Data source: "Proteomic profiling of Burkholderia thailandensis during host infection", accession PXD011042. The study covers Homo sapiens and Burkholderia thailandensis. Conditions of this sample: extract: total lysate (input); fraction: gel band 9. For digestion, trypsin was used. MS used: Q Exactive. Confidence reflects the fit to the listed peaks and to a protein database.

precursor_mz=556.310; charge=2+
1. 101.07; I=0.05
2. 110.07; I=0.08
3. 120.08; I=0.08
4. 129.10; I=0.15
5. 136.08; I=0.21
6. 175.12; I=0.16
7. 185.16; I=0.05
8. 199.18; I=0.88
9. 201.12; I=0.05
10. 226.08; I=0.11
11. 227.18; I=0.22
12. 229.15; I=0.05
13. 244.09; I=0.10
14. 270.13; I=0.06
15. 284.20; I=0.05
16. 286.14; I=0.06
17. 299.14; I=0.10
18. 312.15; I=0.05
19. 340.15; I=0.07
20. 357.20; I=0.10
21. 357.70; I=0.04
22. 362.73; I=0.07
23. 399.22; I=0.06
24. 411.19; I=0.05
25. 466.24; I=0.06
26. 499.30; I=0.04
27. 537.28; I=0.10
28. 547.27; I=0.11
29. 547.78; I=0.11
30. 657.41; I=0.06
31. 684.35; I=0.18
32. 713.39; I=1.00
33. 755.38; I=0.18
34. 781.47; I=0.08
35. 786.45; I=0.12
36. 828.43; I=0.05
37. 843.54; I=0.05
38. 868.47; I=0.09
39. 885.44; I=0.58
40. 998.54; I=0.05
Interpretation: LIGDPAQLER
Confidence: confident, 99%
Modified residues: none
Chemical formula: C48H82N14O16
Calculated monoisotopic mass: 1110.6033 Da
Bond coverage: 5 of 9
Measured neutral mass: 1110.605 Da
Order not shown by the fragments: P5-E9
Peak assignments:
1. 101.07; I=0.05 "Imm-Q"
2. 110.07; I=0.08 "unknown"
3. 120.08; I=0.08 "unknown"
4. 129.10; I=0.15 "unknown"
5. 136.08; I=0.21 "unknown"
6. 175.12; I=0.16 "y1+"
7. 185.16; I=0.05 "unknown"
8. 199.18; I=0.88 "a2+"
9. 201.12; I=0.05 "unknown"
10. 226.08; I=0.11 "unknown"
11. 227.18; I=0.22 "b2+"
12. 229.15; I=0.05 "unknown"
13. 244.09; I=0.10 "unknown"
14. 270.13; I=0.06 "unknown"
15. 284.20; I=0.05 "b3+"
16. 286.14; I=0.06 "int. IGD"
17. 299.14; I=0.10 "unknown"
18. 312.15; I=0.05 "unknown"
19. 340.15; I=0.07 "unknown"
20. 357.20; I=0.10 "y6++"
21. 357.70; I=0.04 "unknown"
22. 362.73; I=0.07 "unknown"
23. 399.22; I=0.06 "b4+"
24. 411.19; I=0.05 "unknown"
25. 466.24; I=0.06 "unknown"
26. 499.30; I=0.04 "unknown"
27. 537.28; I=0.10 "unknown"
28. 547.27; I=0.11 "unknown"
29. 547.78; I=0.11 "unknown"
30. 657.41; I=0.06 "unknown"
31. 684.35; I=0.18 "unknown"
32. 713.39; I=1.00 "y6+"
33. 755.38; I=0.18 "unknown"
34. 781.47; I=0.08 "unknown"
35. 786.45; I=0.12 "unknown"
36. 828.43; I=0.05 "y7+"
37. 843.54; I=0.05 "unknown"
38. 868.47; I=0.09 "unknown"
39. 885.44; I=0.58 "y8+"
40. 998.54; I=0.05 "y9+"